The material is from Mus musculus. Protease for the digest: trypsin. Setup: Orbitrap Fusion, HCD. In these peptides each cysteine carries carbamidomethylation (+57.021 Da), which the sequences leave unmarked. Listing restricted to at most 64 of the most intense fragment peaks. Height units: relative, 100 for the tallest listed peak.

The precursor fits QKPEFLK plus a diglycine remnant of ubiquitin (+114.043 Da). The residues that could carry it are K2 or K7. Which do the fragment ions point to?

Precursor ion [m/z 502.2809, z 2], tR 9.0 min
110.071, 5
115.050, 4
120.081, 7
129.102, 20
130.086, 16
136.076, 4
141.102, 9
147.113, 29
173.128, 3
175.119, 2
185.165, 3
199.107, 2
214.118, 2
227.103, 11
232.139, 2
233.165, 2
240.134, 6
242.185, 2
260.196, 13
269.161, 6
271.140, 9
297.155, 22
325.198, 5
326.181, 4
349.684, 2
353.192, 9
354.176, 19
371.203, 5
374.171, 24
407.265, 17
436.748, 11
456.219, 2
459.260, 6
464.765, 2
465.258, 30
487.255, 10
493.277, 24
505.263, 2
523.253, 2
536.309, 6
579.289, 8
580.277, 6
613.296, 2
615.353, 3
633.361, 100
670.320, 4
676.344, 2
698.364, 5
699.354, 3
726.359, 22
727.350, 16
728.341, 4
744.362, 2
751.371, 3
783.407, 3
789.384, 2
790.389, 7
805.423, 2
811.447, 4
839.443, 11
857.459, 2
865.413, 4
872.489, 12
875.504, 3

K2 carries the modification: QK(+114.04)PEFLK. Checked against y1 at 147.113, y3 at 407.265 and y5 at 633.361: K2 fits, no fit for K7.

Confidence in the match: 99%
Fragment matches: [(147.113, "y1"), (260.196, "y2"), (407.265, "y3"), (536.309, "y4"), (633.361, "y5"), (875.504, "y6"), (371.203, "b2"), (744.362, "b5"), (857.459, "b6"), (129.102, "y1-H2O"), (130.086, "y1-NH3"), (242.185, "y2-H2O"), (615.353, "y5-H2O"), (353.192, "b2-H2O"), (354.176, "b2-NH3"), (579.289, "b4-H2O"), (580.277, "b4-NH3"), (726.359, "b5-H2O"), (839.443, "b6-H2O"), (493.277, "parent-H2O++"), (199.107, "int PE-CO"), (227.103, "int PE"), (374.171, "int PEF"), (487.255, "int PEFL"), (120.081, "F immonium")]